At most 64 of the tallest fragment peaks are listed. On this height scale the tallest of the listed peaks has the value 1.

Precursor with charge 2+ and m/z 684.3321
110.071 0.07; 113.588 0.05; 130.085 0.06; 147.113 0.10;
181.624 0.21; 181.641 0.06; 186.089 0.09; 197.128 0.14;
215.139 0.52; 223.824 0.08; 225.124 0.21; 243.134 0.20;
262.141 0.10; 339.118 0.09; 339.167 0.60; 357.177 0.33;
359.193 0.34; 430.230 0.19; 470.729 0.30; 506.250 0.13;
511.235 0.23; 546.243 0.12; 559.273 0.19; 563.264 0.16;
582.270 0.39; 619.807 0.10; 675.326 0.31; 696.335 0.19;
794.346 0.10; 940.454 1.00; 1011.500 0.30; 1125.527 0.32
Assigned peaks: imm H = 110.071 | y1-NH3 = 130.085 | y1 = 147.113 | NA internal = 186.089 | a2 = 215.139 | b2-H2O = 225.124 | b2 = 243.134 | y2 = 262.141 | b3-H2O = 339.167 | b3 = 357.177 | y3 = 359.193 | y4 = 430.230 | y8^2 = 470.729 | y9^2 = 506.250 | y5 = 559.273 | y10^2 = 563.264 | PFHEA internal = 582.270 | y11^2 = 619.807 | precursor-H2O^2 = 675.326 | y6 = 696.335 | y8 = 940.454 | y9 = 1011.500 | y10 = 1125.527
Possible peptides: {"ELNAPFHEAPDK": "99%"}
Mods: none
Theoretical neutral mass: 1366.6517 Da
Precursor mass error: -1.5 ppm
Share of listed intensity explained: 85%
Bond coverage: 10 of 11
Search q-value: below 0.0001
Neutral mass: 1366.650 Da

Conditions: Derived from Arabidopsis thaliana. Recorded for this sample: genotype: DCS1 overexpression (YFP tag); treatment: immunoprecipitation bait DCS1 (YFP tag). Digestion protease: trypsin. Instrument: Orbitrap Fusion (fragmentation by HCD).